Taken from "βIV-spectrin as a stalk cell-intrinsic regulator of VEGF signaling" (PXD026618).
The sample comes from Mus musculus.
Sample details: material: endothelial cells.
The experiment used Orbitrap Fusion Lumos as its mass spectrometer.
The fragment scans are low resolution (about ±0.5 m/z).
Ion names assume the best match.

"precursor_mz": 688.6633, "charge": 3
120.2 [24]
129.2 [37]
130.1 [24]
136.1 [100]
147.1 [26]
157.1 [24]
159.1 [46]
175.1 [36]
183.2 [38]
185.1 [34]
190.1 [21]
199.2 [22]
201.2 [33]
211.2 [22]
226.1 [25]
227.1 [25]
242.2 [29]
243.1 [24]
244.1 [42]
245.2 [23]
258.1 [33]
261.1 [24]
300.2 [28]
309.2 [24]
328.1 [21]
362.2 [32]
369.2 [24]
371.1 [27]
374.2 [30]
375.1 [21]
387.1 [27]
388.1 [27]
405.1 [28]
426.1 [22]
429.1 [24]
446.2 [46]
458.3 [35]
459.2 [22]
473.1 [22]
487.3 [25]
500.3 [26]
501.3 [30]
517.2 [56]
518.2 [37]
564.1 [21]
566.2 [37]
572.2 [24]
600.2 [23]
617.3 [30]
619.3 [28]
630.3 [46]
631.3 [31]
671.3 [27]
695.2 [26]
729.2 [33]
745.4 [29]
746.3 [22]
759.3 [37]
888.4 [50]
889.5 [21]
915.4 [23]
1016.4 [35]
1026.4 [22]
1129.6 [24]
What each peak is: 147.1 y1, 362.2 y3, 566.2 y5, 729.2 y6, 915.4 y8, 458.3 y8^2, 258.1 b2, 405.1 b3, 617.3 b5, 745.4 b6, 129.2 y1-H2O, 1026.4 y9-NH3, 387.1 b3-H2O, 500.3 b4-H2O, 501.3 b4-NH3, 600.2 b5-NH3, 136.1 immonium Y
Leading candidate: QEM(ox)LVQYLQDAYGFSQK [0.99]
Formula: C92H138N22O30S
Precursor mass error: +0.5 ppm
Matched intensity: 30%
Bond coverage: 9 of 16
Protein: Condensin complex subunit 1 (Ncapd2, Q8K2Z4)
Protein positions: 607-623
Species: Mus musculus